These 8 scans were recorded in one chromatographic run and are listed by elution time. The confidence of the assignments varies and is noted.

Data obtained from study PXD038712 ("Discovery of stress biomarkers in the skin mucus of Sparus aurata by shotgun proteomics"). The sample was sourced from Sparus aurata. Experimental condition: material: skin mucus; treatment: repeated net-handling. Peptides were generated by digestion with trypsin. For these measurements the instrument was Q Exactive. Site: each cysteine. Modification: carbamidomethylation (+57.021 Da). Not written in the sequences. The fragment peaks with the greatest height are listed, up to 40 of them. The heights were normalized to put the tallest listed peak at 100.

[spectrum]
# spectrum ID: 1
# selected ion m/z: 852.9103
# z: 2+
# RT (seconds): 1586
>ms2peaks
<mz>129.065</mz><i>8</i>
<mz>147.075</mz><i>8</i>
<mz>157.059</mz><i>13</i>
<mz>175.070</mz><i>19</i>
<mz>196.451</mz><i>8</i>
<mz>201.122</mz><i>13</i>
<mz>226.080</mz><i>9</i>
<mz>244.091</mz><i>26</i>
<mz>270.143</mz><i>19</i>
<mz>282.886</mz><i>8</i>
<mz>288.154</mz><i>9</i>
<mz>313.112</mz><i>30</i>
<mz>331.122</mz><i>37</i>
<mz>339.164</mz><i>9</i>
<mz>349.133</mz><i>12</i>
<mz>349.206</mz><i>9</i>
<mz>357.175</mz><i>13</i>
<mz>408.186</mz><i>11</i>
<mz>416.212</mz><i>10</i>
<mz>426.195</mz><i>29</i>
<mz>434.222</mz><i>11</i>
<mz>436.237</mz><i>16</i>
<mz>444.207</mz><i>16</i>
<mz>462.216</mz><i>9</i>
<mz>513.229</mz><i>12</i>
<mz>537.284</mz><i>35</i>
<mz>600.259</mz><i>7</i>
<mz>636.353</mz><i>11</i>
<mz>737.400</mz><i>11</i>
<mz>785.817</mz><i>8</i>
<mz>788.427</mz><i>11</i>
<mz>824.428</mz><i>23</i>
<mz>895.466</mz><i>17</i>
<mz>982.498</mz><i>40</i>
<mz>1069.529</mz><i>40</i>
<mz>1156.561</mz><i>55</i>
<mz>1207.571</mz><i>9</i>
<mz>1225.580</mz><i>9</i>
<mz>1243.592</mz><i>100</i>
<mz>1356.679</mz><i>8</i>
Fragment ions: no ion series assigned
What it could be: none found

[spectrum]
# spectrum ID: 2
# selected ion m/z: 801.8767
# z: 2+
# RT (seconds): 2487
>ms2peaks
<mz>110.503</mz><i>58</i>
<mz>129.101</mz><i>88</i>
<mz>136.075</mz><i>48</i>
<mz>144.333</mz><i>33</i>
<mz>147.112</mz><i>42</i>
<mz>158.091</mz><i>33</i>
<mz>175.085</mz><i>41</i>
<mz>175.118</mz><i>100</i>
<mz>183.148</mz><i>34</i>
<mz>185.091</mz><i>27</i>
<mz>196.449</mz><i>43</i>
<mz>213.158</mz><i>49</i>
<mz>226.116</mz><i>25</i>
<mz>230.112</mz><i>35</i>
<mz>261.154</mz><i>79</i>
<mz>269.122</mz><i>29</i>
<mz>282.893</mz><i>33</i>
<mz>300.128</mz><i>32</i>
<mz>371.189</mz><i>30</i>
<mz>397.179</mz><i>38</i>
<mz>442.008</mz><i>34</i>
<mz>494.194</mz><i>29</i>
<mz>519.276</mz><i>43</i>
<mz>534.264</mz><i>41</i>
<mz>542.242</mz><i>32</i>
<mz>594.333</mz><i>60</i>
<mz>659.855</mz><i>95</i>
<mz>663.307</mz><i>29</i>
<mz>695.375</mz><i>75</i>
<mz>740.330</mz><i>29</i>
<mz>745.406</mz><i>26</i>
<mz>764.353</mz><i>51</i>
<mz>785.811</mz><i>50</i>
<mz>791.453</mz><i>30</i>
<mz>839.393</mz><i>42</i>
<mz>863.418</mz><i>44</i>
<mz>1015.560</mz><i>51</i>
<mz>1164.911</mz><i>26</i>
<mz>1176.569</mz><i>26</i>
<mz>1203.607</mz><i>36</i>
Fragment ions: no ion series assigned
What it could be: unassigned

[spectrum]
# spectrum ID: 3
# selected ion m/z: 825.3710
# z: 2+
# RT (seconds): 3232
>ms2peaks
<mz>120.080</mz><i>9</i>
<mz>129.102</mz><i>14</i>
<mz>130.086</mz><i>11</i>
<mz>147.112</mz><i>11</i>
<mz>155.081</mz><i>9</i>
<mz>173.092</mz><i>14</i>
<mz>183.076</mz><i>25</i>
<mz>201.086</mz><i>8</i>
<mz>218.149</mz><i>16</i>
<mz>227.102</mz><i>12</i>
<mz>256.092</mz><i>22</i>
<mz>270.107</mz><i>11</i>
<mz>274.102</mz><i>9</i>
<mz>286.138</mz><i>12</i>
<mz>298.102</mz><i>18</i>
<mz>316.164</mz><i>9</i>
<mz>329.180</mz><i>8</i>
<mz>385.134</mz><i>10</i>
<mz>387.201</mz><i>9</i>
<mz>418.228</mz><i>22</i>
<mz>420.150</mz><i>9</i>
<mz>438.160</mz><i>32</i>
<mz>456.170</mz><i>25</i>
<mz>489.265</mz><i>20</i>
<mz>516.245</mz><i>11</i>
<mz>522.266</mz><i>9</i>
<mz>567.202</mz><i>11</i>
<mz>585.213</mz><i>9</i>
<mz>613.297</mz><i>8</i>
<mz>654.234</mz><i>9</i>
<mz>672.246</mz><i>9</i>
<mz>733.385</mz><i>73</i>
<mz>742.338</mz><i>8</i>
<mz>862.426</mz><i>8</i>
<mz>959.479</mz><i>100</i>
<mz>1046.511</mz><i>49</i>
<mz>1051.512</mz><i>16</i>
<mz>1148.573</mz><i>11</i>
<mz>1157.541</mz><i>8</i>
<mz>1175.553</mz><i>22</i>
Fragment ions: no ion series assigned
What it could be: no peptide assigned

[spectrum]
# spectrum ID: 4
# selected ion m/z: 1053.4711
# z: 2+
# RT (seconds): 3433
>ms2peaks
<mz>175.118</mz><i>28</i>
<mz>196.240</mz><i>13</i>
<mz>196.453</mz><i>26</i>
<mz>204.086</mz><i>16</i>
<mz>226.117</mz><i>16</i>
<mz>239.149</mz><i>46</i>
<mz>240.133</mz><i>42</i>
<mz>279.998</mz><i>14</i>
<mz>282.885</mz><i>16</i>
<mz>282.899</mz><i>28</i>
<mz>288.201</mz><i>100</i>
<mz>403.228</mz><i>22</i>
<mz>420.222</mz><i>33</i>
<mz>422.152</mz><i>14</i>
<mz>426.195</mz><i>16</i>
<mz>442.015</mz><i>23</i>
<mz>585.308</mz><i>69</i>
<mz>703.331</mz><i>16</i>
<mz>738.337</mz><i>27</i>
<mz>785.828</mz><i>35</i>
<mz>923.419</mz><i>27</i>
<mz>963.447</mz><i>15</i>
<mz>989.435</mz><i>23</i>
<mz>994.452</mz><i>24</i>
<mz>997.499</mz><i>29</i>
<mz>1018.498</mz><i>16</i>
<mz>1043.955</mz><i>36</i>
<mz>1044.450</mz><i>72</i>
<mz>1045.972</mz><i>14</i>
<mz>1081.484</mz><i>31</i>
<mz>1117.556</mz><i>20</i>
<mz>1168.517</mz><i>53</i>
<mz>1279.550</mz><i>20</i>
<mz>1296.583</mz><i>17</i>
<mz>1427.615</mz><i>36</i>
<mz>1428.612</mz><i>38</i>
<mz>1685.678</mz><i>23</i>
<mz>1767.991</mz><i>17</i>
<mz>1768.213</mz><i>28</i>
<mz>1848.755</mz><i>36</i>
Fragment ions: no ion series assigned
What it could be: no confident match

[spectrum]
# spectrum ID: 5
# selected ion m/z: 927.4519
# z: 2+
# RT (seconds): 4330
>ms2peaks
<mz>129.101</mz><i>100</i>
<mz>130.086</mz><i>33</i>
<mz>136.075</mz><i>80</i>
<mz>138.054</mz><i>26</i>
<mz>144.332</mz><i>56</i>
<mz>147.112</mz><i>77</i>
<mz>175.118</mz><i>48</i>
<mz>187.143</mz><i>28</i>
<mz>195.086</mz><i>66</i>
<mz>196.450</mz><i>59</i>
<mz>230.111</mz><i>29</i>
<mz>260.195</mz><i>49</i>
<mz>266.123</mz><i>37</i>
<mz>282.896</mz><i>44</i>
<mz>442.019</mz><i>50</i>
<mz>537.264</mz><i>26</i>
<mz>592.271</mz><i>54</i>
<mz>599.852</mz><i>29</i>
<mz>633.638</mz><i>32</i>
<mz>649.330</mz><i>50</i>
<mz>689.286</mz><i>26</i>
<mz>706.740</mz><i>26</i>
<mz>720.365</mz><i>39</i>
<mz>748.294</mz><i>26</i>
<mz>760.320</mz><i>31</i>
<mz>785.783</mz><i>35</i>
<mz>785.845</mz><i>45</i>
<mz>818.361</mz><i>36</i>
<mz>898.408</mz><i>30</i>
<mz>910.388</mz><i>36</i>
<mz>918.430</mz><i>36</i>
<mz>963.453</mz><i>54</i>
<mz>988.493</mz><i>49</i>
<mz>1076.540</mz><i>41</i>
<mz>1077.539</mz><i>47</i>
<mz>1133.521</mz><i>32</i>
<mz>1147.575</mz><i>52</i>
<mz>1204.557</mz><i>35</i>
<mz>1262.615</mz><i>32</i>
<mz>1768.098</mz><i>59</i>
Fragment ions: no ion series assigned
What it could be: no confident match

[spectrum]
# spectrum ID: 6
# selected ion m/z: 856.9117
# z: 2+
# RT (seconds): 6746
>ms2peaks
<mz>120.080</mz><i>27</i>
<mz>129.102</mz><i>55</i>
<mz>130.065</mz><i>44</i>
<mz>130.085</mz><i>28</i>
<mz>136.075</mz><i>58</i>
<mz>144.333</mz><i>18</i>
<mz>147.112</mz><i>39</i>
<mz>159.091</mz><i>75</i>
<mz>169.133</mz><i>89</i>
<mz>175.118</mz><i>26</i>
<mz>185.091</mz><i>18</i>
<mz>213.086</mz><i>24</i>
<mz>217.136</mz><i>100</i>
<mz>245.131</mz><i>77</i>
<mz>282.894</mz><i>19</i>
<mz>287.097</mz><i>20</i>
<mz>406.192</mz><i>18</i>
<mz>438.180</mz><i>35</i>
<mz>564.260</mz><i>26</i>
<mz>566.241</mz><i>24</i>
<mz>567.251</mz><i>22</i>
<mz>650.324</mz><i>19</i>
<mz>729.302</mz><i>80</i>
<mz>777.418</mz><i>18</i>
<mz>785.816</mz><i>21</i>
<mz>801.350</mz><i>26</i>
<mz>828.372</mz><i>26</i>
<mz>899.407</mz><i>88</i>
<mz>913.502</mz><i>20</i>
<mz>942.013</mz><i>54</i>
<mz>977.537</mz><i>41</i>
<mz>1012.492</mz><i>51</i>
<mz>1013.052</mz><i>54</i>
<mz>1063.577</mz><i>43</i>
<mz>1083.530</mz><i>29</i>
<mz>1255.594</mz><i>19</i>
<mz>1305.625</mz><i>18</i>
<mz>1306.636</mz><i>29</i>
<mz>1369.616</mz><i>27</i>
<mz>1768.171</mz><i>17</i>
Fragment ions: no ion series assigned
What it could be: unassigned

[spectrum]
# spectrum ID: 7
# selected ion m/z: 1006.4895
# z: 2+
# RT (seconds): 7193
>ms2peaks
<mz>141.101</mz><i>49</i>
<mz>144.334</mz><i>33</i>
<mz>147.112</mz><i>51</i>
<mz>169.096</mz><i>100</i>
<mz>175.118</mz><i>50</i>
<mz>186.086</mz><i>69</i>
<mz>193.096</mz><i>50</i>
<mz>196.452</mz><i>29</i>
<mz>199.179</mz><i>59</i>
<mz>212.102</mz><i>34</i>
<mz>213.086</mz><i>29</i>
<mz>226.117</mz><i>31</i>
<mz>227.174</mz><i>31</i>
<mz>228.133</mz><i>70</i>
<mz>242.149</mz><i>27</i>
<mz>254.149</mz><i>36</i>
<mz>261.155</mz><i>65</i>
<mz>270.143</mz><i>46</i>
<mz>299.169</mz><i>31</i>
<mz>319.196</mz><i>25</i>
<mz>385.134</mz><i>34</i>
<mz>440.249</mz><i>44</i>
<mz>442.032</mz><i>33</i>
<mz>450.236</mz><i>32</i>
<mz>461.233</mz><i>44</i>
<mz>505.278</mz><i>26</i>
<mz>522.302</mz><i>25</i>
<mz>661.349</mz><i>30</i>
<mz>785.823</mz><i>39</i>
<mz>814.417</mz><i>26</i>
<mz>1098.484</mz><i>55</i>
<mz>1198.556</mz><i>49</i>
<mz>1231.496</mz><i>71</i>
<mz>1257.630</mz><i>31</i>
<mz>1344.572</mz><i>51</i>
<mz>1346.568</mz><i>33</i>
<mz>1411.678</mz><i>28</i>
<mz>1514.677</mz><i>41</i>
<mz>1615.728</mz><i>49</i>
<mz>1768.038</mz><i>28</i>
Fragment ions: no ion series assigned
What it could be: unassigned

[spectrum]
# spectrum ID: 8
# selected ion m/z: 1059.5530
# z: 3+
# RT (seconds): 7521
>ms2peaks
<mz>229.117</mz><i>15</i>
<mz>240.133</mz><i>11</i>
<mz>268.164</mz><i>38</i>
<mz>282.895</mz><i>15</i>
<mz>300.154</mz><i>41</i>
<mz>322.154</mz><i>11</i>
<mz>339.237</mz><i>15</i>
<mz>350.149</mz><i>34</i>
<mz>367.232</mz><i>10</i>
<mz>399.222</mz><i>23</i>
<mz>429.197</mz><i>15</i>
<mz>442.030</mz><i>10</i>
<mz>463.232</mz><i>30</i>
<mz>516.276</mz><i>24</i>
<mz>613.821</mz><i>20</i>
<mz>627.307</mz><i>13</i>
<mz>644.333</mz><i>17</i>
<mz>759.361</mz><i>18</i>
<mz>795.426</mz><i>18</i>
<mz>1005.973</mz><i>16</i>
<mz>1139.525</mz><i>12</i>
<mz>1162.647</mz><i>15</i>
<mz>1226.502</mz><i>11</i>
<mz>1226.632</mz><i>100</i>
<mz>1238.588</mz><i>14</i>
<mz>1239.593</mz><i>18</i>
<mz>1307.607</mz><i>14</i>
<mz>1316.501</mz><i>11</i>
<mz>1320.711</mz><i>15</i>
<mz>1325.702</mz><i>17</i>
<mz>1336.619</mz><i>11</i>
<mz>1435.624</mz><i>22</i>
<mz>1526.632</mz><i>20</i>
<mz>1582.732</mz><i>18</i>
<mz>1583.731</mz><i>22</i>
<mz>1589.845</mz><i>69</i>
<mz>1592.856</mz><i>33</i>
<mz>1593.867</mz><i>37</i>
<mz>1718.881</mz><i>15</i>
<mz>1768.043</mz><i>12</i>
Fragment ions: no ion series assigned
What it could be: not identified
Part of the spectrum fits: AVEVEPTASALNTNDVFVLK (2+), giving b3 300.154; b4 399.222; y10 1162.647; y12 1320.711; y15 1589.845